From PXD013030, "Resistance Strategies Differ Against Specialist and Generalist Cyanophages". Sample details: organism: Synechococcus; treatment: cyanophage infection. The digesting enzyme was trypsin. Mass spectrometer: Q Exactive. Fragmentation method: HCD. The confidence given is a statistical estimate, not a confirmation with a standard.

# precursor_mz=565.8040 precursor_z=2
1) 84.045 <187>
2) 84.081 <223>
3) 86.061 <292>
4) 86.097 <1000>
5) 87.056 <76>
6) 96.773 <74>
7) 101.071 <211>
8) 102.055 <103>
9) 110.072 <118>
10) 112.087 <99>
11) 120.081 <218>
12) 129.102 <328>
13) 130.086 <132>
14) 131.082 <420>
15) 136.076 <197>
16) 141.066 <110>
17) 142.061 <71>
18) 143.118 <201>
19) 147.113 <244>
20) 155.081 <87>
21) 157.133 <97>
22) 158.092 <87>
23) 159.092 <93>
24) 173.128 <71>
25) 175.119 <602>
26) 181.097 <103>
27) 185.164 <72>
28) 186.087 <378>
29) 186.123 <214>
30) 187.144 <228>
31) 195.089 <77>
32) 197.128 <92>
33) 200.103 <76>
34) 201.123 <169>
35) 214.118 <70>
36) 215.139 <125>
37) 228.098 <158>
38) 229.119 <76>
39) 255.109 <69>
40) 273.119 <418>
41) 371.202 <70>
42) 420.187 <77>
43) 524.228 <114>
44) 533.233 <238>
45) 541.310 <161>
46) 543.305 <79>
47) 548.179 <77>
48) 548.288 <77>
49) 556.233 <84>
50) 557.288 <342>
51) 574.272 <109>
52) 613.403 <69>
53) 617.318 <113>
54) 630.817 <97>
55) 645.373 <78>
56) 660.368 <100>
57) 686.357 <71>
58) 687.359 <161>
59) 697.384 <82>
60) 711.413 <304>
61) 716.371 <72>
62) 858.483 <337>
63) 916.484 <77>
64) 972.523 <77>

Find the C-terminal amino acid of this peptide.
Lysine, K.

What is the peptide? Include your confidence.
(+57.02)-TNFGIGHSIK (probable)

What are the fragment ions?
84.081,immonium K-NH3
86.097,immonium L/I
87.056,immonium N
110.072,immonium H
120.081,immonium F
129.102,y1-H2O
130.086,y1-NH3
131.082,a1
147.113,y1
255.109,b2-H2O
273.119,b2
420.187,b3
541.310,y5
557.288,prec-NH3^2
711.413,y7
858.483,y8
972.523,y9

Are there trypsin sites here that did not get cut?
None were missed.

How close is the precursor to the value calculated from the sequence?
The error is +4.8 ppm relative to the theoretical m/z of 565.8013.

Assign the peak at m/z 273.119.
Identity of m/z 273.119: b2 - the first 2 residues (TN), charge 1+.

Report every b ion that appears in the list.
b2 and b3.